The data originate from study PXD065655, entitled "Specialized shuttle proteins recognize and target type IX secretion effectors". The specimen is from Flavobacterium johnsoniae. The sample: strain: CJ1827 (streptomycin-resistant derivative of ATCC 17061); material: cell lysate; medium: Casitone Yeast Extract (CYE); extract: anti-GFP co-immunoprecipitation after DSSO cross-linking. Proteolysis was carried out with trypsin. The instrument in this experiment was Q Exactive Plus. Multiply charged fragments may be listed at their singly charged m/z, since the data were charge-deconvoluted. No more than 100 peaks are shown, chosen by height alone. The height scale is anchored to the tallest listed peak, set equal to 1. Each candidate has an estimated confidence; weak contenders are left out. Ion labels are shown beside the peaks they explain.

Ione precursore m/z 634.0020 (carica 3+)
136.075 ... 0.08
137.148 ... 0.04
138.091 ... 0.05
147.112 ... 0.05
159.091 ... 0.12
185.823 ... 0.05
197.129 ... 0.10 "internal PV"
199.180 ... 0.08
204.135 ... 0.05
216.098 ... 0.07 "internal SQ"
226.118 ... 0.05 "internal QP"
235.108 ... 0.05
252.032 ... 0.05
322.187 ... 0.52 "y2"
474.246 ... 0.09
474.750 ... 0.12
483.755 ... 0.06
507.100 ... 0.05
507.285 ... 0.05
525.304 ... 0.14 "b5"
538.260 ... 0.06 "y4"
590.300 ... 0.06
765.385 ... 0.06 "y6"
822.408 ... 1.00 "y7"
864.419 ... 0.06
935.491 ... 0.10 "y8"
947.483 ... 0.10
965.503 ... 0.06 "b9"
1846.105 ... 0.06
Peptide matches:
1. IPVSQPQNTIGNITDFR (90%)
Mods: none
Precursor mass error: -0.4 ppm
Bonds covered: 6 of 16
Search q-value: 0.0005
From protein: Protein involved in gliding motility SprA (SAMN05444388_101261, A0A1M5G5I4)
Order not shown by the fragments: I1-Q5, P6-T9, N12-I13, T14-D15, F16-R17